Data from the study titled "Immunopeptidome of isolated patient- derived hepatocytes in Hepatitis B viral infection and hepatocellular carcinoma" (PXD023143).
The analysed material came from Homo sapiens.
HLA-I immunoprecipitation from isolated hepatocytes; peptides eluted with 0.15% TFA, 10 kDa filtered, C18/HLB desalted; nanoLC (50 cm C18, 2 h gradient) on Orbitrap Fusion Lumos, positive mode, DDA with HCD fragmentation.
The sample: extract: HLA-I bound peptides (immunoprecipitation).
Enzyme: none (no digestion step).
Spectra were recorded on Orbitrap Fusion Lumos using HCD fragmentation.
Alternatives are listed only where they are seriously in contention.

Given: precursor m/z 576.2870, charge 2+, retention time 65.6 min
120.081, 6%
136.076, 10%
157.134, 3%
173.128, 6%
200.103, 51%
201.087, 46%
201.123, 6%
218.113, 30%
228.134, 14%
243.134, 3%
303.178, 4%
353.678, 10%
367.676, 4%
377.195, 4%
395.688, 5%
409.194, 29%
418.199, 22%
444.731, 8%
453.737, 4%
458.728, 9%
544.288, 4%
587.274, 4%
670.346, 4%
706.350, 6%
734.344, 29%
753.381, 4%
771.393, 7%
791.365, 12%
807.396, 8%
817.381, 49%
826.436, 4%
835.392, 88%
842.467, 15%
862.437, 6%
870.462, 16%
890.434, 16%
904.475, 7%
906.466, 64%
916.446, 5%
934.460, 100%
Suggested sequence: M[Oxidation]PRWFTVQA, firm, 99%
Formula: C53H78N14O13S; Theoretical neutral mass: 1150.5594 Da; Intensity explained: 84%; Bonds covered: 4 of 8; Taxon: Homo sapiens; Neutral mass: 1150.559 Da; Stretches of unproven order: M1-W4, Q8-A9
Assignments: 120.081: Imm-F | 173.128: int(TV-CO) | 200.103: y2-H2O | 201.087: y2-NH3 | 201.123: int(TV) | 218.113: y2 | 228.134: int(VQ) | 367.676: b5 2+ | 409.194: b6-H2O 2+ | 418.199: b6 2+ | 458.728: b7-H2O 2+ | 544.288: p-CH4SO 2+ | 587.274: b4 | 670.346: b5-CH4SO | 706.350: a5 | 734.344: b5 | 771.393: b6-CH4SO | 807.396: a6 | 817.381: b6-H2O | 835.392: b6 | 870.462: b7-CH4SO | 906.466: a7 | 916.446: b7-H2O | 934.460: b7